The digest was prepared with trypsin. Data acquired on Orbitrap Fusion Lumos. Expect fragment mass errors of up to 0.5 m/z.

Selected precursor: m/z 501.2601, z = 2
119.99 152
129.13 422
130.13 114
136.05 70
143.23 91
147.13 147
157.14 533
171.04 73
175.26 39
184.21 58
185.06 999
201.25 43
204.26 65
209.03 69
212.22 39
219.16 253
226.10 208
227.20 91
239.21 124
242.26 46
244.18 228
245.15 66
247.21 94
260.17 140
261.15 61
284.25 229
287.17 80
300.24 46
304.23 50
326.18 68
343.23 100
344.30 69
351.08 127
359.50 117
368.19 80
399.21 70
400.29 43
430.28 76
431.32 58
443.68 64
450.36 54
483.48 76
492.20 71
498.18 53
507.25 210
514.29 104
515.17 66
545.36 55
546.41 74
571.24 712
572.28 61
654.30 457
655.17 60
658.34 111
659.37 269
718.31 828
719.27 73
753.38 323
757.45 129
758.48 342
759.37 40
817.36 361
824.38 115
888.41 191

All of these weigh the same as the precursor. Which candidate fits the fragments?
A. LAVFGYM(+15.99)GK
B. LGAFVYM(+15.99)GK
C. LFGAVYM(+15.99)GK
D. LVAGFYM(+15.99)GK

A.

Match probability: 0.99
Fragment matches:
119.99 → imm F
129.13 → y1-H2O+
136.05 → imm Y
147.13 → y1+
157.14 → a2+
185.06 → b2+
204.26 → y2+
284.25 → b3+
351.08 → y3+
492.20 → parent-H2O++
514.29 → y4+
571.24 → y5+
572.28 → y5+ iso1
718.31 → y6+
719.27 → y6+ iso1
817.36 → y7+
888.41 → y8+